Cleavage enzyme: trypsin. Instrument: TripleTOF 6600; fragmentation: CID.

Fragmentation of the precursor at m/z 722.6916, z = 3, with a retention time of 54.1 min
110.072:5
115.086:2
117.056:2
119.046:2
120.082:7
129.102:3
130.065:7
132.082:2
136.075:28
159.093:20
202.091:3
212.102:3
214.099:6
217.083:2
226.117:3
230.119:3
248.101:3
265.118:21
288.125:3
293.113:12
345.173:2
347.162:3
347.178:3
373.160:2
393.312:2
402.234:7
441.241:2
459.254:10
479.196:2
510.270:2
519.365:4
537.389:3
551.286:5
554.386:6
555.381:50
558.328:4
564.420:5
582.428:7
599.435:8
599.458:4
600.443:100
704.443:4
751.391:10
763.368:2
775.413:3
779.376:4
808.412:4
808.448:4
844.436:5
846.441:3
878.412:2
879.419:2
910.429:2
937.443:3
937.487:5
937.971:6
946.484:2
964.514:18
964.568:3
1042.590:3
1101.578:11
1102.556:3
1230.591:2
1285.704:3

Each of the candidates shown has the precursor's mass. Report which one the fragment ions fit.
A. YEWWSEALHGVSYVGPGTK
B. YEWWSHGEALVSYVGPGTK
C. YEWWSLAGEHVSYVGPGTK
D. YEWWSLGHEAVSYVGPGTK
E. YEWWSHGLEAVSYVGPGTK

A fits best. Ion types: b and y; matched: 12 for A, 8 for B, 9 for C, 8 for D and 8 for E.

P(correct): 0.99
Fragment assignments: 110.07 imm. H, 129.10 y1-H2O, 136.08 imm. Y, 159.09 imm. W, 212.10 internal GPG, 265.12 a2, 293.11 b2, 402.23 y4, 441.24 y5-H2O, 459.25 y5, 479.20 b3, 551.29 y11(2+), 558.33 y6, 751.39 y15(2+), 808.41 y8, 844.44 y16(2+), 946.48 y10-H2O, 964.51 y10, 1101.58 y11, 1285.70 y13